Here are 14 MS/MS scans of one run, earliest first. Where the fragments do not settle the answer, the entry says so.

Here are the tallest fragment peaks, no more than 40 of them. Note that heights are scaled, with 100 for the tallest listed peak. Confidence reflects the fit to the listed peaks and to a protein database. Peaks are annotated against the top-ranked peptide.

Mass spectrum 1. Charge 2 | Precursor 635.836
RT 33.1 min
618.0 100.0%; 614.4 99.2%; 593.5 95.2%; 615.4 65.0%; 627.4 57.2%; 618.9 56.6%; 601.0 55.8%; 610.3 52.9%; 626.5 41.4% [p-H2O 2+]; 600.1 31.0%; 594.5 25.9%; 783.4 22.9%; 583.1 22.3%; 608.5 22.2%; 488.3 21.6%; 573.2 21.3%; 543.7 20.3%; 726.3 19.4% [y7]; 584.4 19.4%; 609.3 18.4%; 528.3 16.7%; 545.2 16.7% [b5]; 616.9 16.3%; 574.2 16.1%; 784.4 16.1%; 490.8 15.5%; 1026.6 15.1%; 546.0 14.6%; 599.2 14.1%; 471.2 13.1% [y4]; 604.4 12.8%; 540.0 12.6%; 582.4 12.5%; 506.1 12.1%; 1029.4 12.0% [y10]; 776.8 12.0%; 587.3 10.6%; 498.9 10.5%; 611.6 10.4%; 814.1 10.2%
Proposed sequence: [+57.0215]-ALSTDPASPNLK
Est. probability: 20%
Other candidates: ALSTDPASPNLK[+57.0215] 10%; ALSTD[+57.0215]PASPNLK 5%
The doubt is over which residue is modified.
Neutral mass: 1269.657 Da

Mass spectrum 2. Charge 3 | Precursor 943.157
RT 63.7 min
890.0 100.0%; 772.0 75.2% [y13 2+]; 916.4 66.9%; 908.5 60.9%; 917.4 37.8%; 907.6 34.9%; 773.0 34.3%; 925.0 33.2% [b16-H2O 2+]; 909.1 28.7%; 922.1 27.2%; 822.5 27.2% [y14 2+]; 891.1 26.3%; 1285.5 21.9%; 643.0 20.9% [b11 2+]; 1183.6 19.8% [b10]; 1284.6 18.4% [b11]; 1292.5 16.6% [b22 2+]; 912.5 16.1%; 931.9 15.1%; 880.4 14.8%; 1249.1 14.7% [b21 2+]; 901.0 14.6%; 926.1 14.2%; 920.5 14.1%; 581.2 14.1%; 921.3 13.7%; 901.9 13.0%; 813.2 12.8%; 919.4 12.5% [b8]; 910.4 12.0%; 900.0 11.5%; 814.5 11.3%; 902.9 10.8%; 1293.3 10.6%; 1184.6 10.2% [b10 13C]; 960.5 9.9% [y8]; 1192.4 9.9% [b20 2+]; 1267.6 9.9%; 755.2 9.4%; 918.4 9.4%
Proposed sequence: FTHLGHILTYTPQNNEFQLQLSPK via the M+1 peak
Est. probability: 75%
Neutral mass: 2826.449 Da (M+1 peak)

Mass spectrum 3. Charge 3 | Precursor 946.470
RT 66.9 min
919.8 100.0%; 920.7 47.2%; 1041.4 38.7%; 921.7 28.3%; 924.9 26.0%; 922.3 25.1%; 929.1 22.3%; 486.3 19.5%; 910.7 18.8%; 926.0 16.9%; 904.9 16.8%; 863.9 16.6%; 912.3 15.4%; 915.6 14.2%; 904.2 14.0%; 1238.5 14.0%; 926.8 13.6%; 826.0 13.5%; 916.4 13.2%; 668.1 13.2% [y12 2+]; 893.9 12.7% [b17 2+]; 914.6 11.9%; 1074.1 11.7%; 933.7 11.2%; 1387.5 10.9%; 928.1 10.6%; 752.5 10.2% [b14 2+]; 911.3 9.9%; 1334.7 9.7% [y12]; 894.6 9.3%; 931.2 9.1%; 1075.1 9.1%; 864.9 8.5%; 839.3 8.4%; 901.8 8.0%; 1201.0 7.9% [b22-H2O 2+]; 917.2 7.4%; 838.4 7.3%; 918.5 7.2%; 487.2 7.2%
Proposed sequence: [+57.0215]-IHSAFSSLSSTINTPQGDYLLESANK
Est. probability: 30%
Other candidates: IH[+57.0215]SAFSSLSSTINTPQGDYLLESANK 5%
The doubt is over which residue is modified.
Neutral mass: 2836.388 Da

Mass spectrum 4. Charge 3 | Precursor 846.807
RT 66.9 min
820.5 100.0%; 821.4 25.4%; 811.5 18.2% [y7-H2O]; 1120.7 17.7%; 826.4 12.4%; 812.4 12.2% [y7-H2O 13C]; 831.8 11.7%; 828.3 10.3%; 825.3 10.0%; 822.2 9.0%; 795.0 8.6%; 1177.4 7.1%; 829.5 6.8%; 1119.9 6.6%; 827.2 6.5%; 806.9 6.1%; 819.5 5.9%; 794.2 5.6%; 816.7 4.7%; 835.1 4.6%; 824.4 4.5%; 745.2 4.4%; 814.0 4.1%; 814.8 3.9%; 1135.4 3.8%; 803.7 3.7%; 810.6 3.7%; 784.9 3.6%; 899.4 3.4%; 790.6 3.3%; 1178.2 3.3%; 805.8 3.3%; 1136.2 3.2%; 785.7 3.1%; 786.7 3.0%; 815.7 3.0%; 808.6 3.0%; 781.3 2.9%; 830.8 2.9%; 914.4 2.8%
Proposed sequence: [+57.0215]-KNPMVETLGTVLQLKQPLNTTR
Est. probability: 30%
Other candidates: K[+57.0215]NPMVETLGTVLQLKQPLNTTR 5%
The doubt is over which residue is modified.
Neutral mass: 2537.399 Da

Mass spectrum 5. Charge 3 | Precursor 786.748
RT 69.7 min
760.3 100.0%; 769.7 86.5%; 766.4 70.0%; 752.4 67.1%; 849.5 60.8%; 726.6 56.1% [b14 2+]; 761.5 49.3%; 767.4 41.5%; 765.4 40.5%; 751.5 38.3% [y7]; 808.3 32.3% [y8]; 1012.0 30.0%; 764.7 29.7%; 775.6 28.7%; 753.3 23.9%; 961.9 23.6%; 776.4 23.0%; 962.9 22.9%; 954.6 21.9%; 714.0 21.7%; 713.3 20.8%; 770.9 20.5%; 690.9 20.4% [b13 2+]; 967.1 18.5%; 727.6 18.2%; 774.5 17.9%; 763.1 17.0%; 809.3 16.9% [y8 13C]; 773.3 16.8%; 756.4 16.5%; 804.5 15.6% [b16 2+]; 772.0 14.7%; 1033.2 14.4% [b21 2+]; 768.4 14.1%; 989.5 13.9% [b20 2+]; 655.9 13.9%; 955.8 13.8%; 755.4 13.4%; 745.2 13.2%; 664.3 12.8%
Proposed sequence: [+57.0215]-RLAPITSDPTEAAAVGAVEASFK
Est. probability: 35%
Neutral mass: 2357.222 Da

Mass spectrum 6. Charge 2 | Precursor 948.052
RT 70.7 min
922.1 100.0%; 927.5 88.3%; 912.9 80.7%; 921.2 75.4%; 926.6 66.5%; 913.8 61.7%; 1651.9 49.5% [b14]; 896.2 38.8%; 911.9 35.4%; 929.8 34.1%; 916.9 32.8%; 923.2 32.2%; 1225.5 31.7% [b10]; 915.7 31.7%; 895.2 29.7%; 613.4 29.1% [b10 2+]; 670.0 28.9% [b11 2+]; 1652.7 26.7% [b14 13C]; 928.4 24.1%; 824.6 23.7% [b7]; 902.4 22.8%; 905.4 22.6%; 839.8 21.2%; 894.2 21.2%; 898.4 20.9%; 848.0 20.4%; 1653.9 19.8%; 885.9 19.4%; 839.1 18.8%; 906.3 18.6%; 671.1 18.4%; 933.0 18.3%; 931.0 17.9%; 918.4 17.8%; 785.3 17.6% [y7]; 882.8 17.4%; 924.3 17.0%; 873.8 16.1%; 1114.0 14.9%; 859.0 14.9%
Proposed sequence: LQILSLRD[+57.0215]NDLISLPK
Est. probability: 25%
Other candidates: LQILSLRDND[+57.0215]LISLPK 5%; [+57.0215]-LQILSLRDNDLISLPK 5%
The doubt is over which residue is modified.
Neutral mass: 1894.089 Da

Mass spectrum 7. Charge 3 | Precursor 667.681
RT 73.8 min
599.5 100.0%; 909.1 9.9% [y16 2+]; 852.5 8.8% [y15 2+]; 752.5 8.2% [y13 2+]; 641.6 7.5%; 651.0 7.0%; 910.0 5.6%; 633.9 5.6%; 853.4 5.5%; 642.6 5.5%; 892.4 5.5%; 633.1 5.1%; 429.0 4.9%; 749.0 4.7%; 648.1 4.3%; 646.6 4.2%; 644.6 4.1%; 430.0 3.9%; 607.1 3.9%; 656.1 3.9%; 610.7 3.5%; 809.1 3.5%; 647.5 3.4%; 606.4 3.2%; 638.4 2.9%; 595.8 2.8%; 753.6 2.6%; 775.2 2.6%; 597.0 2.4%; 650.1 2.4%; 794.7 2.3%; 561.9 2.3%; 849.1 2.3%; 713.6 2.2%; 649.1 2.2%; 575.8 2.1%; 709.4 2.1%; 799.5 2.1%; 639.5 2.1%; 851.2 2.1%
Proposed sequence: ALLSLSEVHSLDEN[+0.9840]GLFR
Est. probability: 65%
Neutral mass: 2000.021 Da

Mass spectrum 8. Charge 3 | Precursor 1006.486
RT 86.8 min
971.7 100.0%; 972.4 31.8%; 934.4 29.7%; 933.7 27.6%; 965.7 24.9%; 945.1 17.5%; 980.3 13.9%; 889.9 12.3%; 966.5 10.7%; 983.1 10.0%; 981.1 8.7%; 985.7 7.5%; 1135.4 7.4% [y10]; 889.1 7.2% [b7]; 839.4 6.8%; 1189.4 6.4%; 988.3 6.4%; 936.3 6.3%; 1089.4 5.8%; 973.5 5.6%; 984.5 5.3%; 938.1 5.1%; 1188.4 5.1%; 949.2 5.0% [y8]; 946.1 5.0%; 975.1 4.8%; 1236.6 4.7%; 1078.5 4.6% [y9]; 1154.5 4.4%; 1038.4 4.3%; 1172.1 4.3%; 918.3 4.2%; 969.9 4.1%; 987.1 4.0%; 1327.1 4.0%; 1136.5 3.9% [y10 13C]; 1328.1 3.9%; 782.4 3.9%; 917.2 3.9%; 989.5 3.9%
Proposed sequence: [+57.0215]-FAQENELMFLETSALTGENVEEAFLK
Est. probability: 35%
Neutral mass: 3016.436 Da

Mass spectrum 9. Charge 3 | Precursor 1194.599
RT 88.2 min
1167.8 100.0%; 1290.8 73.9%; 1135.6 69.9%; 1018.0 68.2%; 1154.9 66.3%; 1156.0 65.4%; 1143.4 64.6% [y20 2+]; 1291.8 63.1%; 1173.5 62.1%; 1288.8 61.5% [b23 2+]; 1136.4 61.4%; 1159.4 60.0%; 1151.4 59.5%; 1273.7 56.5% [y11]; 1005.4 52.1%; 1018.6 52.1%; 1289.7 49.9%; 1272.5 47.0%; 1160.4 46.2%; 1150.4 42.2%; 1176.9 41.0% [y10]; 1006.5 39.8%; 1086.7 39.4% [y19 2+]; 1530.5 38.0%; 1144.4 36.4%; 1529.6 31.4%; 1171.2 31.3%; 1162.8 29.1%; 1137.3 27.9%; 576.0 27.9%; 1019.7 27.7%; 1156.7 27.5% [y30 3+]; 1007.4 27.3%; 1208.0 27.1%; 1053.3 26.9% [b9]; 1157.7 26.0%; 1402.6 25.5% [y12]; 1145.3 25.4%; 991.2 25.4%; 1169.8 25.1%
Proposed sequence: DADEPQRLQFPLPSAQWSLEPGIPQWAN[+0.9840]YVK
Est. probability: 45%
Other candidates: DADEPQRLQFPLPSAQWSLEPGIPQWANYVK via the M+1 peak 20%; DADEPQRLQFPLPSAQWSLEPGIPQ[+0.9840]WANYVK 15%
Neutral mass: 3580.775 Da

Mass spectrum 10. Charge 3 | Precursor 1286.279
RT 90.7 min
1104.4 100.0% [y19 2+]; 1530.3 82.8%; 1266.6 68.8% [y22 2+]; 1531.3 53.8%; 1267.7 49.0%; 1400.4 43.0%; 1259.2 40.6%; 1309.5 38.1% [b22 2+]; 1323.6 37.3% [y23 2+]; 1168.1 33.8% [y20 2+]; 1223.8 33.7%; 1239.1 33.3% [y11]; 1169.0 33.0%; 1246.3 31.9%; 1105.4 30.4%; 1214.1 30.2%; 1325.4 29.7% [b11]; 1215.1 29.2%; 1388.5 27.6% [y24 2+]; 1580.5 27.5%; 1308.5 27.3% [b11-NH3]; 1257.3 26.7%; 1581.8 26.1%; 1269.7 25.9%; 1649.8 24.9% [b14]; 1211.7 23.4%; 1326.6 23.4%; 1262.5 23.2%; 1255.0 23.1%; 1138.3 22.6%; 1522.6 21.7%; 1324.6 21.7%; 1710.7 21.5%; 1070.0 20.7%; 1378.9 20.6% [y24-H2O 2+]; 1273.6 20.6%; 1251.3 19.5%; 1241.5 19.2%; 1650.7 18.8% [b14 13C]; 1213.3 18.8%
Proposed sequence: QLETVRELLENPVQPIN[+0.9840]DMSYFGC[+57.0215]LDSVMENSK
Est. probability: 25%
Other candidates: QLETVRELLENPVQPINDMSYFGC[+57.0215]LDSVMENSK via the M+1 peak 10%; QLETVRELLEN[+0.9840]PVQPINDMSYFGC[+57.0215]LDSVMENSK 10%; QLETVRELLENPVQPINDMSYFGC[+57.0215]LDSVMEN[+0.9840]SK 5%
Neutral mass: 3855.815 Da

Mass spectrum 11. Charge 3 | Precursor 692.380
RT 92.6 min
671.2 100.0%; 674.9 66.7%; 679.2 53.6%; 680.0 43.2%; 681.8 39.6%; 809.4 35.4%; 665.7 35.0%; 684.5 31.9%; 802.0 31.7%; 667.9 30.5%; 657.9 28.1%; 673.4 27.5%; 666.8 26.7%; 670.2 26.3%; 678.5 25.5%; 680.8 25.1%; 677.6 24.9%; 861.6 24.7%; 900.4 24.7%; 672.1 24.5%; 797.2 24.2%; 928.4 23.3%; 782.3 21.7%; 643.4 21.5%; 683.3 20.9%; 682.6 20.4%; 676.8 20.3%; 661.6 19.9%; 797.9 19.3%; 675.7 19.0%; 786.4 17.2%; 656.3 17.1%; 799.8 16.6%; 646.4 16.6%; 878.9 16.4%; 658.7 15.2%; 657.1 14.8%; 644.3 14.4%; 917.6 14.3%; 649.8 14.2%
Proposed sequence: not identified
Neutral mass: 2074.118 Da

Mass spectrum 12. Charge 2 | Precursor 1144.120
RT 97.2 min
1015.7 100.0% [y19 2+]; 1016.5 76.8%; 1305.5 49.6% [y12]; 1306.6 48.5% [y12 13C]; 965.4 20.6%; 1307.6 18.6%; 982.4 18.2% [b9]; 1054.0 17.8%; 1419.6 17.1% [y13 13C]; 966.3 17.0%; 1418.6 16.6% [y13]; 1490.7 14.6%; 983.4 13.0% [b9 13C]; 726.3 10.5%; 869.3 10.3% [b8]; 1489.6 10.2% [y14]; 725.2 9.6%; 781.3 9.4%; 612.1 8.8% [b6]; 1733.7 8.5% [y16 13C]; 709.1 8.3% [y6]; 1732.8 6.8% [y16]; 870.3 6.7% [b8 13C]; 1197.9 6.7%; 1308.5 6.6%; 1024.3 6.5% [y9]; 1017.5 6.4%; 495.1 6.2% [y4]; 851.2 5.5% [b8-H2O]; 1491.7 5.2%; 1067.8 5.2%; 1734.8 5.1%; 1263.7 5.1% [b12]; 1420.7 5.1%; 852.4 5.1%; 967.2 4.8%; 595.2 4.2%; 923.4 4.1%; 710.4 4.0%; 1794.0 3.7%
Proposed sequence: [+57.0215]-SLPSLGWALPALTTLDVSFNK
Est. probability: 65%
Neutral mass: 2286.225 Da

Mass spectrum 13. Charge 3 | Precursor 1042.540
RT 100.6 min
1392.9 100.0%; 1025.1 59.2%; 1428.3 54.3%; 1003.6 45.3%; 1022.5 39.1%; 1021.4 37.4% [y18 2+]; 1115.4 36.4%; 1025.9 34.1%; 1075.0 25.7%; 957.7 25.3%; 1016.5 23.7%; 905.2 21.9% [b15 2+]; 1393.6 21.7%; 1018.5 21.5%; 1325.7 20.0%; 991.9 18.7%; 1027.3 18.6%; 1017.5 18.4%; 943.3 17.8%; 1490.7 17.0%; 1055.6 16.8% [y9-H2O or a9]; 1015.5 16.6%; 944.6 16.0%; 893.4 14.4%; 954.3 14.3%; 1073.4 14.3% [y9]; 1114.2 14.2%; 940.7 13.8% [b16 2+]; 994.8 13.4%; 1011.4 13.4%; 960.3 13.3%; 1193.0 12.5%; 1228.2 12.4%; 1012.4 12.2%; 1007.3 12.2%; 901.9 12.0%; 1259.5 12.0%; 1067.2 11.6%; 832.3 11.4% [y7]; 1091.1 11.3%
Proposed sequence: IQLLEEELDRAQEQLATALQNLEEAEK via the M+1 peak
Est. probability: 35%
Neutral mass: 3124.598 Da (M+1 peak)

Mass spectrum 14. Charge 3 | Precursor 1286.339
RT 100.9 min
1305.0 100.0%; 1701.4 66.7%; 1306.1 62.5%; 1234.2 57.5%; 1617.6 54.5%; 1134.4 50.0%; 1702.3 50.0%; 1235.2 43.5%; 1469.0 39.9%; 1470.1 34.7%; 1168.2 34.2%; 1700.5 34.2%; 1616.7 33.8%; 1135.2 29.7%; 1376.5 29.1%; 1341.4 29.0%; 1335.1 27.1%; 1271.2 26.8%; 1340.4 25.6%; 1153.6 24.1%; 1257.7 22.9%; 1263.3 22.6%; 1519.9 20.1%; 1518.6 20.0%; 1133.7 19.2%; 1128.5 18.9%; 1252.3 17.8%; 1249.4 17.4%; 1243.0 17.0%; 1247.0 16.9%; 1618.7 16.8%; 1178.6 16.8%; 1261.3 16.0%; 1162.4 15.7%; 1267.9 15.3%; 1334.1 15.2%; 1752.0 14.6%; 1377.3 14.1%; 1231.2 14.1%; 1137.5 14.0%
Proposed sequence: no peptide assigned
Neutral mass: 3855.995 Da

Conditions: Peptides were generated by digestion with trypsin. The technique used to fragment the peptides was CID. MS2 resolution: low (0.5 m/z tolerance).